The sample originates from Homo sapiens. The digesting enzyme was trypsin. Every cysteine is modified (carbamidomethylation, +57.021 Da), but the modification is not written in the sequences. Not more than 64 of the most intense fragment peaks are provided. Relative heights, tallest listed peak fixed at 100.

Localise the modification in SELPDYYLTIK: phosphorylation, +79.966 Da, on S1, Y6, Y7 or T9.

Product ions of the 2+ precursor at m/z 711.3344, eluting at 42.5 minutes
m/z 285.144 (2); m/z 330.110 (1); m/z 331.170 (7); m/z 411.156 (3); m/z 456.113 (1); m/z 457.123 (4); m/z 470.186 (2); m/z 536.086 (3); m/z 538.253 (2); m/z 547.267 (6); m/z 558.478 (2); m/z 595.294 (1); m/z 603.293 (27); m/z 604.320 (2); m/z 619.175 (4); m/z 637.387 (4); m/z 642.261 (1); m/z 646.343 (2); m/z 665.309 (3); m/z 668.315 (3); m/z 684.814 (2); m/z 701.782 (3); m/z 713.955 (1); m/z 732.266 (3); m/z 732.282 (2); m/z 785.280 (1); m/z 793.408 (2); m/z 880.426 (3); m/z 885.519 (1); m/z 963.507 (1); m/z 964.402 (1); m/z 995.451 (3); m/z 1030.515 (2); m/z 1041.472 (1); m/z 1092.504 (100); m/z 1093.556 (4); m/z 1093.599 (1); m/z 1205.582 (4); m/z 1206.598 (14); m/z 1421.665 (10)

The modification is on Y6: SELPDY(+79.97)YLTIK. Agreement with y5 at 637.387 and b6 at 785.280 is found for Y6 but not for Y7. Ion(s) y5 at 637.387 and b6 at 785.280: match for Y6, no match for T9. Judged by y9^2 at 603.293, y8 at 1092.504 and y9 at 1205.582, the fit is to Y6 and not to S1.

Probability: 98%
Peak assignments:
y8: 1092.504
y9^2: 603.293
p: 1421.665
y9: 1205.582
y5: 637.387
y6: 880.426
internal PDY(+79.97)YL: 732.266
y7: 995.451
b6: 785.280